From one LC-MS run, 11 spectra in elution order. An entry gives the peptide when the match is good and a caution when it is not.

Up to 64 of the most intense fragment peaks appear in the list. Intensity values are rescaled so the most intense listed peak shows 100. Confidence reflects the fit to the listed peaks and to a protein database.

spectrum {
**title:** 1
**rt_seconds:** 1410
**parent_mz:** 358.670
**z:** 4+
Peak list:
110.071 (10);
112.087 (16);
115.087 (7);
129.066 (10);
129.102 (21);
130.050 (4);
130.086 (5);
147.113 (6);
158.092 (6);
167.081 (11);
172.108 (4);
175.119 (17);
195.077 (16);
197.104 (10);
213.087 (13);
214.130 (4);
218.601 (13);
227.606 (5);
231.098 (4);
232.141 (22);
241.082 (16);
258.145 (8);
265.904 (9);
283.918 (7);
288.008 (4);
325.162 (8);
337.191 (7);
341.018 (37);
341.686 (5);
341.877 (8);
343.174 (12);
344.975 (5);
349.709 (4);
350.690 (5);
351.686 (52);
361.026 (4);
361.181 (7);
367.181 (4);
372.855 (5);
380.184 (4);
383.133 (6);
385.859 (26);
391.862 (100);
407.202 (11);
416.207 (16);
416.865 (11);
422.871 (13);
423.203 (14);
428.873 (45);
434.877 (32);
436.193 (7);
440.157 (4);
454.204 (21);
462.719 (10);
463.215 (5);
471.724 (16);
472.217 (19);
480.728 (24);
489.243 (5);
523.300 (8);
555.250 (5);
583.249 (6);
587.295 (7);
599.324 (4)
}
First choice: unidentified

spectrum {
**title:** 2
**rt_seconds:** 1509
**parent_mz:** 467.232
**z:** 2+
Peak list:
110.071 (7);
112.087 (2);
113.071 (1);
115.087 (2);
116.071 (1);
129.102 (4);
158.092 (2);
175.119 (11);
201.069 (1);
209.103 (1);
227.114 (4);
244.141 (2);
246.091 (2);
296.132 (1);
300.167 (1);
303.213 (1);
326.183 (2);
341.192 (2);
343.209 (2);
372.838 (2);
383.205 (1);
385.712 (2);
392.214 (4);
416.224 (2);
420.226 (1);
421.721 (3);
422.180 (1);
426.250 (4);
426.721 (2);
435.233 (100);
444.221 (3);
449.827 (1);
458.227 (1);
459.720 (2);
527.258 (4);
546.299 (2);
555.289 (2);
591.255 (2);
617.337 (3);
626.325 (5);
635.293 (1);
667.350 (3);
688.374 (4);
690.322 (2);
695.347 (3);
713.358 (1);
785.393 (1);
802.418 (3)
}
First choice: MNAANEKR
How sure: very likely
Also possible: -
Chemical formula: C36H64N14O13S
Intensity explained: 16%
Residues the ladder does not order: N5-E6
Annotated peaks: {"immonium R-17": 112.09, "y1-17": 158.09, "y1": 175.12, "b2": 246.09, "y5-18(2+)": 300.17, "y2": 303.21, "precursor-18(2+)": 458.23, "y4": 546.30, "y5": 617.34, "y6": 688.37, "y7-17": 785.39, "y7": 802.42}

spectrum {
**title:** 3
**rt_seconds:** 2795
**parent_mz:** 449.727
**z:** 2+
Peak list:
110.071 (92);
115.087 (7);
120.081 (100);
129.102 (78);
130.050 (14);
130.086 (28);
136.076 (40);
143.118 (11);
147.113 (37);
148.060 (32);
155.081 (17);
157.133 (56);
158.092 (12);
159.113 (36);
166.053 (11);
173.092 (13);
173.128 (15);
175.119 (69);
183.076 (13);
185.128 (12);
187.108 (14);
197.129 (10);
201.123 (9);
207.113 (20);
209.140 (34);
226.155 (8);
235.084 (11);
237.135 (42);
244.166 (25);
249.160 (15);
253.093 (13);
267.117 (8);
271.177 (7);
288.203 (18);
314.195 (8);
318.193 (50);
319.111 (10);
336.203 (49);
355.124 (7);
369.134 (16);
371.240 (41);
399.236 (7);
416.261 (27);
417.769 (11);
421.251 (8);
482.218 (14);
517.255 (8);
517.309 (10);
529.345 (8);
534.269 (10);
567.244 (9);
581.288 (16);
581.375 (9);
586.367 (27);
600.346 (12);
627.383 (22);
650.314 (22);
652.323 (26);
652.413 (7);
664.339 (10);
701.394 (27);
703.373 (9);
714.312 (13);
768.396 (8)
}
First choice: no reliable match

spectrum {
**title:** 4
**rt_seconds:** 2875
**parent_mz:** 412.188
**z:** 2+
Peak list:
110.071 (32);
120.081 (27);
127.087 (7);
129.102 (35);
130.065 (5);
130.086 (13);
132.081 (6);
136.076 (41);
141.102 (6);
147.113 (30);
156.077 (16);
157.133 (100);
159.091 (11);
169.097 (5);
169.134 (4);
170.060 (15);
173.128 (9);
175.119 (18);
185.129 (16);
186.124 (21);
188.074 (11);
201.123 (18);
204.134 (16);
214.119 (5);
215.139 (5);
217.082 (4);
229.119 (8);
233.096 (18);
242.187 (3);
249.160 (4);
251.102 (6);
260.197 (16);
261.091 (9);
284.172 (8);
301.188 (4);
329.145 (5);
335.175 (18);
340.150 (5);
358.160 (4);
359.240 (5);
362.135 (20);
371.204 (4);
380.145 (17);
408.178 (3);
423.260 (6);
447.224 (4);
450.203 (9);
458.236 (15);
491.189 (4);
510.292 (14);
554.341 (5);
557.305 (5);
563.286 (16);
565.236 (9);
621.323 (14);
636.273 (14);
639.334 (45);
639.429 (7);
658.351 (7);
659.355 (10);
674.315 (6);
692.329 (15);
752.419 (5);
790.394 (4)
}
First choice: MELDMGK
How sure: very likely
Also possible: -
Chemical formula: C33H58N8O12S2
Intensity explained: 24%
Residues the ladder does not order: none
Annotated peaks: {"y1-18": 129.10, "y1-17": 130.09, "y1": 147.11, "y2-18": 186.12, "y2": 204.13, "a2": 233.10, "b2": 261.09, "y3": 335.18, "y4": 450.20, "y5": 563.29, "y6-18": 674.32, "y6": 692.33}

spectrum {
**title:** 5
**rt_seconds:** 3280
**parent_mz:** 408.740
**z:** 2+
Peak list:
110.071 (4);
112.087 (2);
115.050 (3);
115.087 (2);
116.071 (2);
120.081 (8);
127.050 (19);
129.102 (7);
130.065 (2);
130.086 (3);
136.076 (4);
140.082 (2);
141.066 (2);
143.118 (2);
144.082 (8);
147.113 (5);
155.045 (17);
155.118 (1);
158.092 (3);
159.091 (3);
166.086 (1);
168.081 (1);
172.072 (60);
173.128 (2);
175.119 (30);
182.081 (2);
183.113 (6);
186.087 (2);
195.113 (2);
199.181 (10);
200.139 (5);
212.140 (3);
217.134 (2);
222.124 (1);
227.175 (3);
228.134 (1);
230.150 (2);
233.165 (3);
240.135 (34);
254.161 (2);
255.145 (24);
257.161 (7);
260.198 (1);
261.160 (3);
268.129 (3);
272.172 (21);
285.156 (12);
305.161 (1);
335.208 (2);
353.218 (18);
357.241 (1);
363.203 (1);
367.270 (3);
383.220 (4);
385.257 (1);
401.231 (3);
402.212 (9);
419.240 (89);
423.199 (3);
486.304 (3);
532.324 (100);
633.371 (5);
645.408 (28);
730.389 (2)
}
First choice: GNIIFPR
How sure: likely
Also possible: -
Annotated peaks: {"immonium R-17": 112.09, "immonium F": 120.08, "b2-17": 155.05, "y1-17": 158.09, "b2": 172.07, "y1": 175.12, "II-28 internal": 199.18, "NI-28 internal": 200.14, "II internal": 227.18, "NI internal": 228.13, "IF-28 internal": 233.17, "y2-18": 254.16, "y2-17": 255.15, "a3": 257.16, "IF internal": 261.16, "b3-17": 268.13, "y2": 272.17, "b3": 285.16, "y3-18": 401.23, "y3-17": 402.21, "y3": 419.24, "y4": 532.32, "y5": 645.41}

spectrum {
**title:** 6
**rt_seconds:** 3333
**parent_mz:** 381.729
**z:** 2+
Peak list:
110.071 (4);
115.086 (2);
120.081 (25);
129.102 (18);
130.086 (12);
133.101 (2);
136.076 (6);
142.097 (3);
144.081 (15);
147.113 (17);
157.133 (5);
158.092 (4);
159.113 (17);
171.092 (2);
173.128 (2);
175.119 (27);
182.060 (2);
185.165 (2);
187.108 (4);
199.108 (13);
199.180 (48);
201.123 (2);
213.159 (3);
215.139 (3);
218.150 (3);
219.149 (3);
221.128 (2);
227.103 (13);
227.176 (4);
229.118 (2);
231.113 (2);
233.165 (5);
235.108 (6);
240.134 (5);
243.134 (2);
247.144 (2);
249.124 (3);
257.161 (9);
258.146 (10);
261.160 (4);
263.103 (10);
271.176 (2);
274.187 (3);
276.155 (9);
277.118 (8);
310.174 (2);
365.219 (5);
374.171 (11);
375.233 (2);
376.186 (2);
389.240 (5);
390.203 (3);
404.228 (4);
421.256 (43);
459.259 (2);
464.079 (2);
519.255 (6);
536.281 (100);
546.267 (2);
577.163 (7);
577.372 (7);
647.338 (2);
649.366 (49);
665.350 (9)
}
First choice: unassigned

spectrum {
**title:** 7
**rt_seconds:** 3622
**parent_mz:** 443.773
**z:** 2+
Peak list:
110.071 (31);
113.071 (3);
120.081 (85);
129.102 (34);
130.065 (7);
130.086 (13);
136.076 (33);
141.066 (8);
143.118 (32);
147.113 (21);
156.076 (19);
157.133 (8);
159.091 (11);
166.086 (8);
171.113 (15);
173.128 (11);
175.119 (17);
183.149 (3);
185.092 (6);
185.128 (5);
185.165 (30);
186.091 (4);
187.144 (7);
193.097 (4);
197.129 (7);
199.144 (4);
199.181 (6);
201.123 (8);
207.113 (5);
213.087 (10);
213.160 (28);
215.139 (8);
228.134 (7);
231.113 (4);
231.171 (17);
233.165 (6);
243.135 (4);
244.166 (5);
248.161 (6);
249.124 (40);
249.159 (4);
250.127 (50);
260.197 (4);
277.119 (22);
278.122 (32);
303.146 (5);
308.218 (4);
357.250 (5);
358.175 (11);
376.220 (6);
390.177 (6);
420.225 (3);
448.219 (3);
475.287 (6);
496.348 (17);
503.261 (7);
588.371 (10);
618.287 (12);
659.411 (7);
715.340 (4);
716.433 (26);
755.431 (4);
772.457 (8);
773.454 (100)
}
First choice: IGQLVQTK
How sure: near certain
Also possible: -
Chemical formula: C39H71N11O12
Intensity explained: 29%
Residues the ladder does not order: none
Annotated peaks: {"y1-18": 129.10, "y1-17": 130.09, "a2": 143.12, "y1": 147.11, "b2": 171.11, "y2": 248.16, "y3": 376.22, "y4": 475.29, "y5": 588.37, "y6": 716.43, "y7": 773.45}

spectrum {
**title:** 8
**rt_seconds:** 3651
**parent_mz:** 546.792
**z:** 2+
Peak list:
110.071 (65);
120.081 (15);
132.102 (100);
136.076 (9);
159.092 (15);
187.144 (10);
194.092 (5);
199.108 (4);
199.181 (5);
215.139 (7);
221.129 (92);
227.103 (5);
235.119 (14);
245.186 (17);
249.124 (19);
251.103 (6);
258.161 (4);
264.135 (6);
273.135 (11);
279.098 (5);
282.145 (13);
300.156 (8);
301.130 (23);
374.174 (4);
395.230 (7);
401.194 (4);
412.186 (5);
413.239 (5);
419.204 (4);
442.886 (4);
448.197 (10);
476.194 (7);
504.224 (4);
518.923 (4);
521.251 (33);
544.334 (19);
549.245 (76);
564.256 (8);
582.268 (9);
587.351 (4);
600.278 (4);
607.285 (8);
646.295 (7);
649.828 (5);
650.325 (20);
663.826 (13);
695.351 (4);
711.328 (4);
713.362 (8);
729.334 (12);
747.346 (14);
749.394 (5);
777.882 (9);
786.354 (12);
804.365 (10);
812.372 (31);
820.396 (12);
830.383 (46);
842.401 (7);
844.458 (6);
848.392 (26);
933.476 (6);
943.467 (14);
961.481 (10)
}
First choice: unidentified

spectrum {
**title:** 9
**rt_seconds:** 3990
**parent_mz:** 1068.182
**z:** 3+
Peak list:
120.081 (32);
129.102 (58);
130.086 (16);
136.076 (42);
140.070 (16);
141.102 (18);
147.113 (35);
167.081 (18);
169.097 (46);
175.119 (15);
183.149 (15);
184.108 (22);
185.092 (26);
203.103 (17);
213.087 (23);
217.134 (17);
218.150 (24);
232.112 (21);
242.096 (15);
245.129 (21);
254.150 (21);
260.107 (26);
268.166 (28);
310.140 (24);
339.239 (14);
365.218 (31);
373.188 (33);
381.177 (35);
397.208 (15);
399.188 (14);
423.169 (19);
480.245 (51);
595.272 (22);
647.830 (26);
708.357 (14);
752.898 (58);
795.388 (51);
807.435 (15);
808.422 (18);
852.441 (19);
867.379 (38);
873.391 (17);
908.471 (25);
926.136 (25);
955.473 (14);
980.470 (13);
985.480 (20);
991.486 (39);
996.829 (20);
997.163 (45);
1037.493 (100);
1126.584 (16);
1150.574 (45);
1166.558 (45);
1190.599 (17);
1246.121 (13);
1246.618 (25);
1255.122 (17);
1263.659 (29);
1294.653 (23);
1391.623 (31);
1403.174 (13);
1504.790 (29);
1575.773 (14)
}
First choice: unassigned

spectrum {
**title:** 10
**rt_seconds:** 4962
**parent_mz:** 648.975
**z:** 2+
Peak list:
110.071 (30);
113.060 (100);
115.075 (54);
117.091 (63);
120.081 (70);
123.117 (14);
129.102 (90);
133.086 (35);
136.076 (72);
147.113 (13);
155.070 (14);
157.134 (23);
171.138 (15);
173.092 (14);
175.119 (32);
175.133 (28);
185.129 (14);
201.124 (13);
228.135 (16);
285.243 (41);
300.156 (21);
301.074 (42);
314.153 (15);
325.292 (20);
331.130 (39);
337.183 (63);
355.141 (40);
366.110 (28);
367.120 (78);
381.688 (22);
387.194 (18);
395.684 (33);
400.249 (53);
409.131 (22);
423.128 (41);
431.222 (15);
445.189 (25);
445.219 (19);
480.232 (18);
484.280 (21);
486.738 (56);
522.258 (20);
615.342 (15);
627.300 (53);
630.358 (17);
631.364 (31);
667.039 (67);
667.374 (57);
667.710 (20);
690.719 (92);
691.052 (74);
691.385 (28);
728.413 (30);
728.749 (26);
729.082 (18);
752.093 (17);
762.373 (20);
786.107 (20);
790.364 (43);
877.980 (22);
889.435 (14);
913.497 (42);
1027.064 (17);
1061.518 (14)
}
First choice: no peptide assigned

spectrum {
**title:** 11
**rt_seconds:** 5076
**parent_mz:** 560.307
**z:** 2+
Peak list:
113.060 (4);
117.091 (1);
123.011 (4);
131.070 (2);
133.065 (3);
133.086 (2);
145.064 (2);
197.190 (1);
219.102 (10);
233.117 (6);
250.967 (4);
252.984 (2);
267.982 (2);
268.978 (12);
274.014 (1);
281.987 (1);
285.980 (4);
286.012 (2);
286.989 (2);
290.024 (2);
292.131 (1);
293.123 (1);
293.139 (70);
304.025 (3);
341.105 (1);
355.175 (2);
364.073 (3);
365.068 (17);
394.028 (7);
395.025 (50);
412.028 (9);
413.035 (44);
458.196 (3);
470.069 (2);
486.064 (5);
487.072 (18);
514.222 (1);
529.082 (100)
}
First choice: unidentified

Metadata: Enzyme: trypsin. MS/MS on Orbitrap Exploris 480, fragmentation by HCD.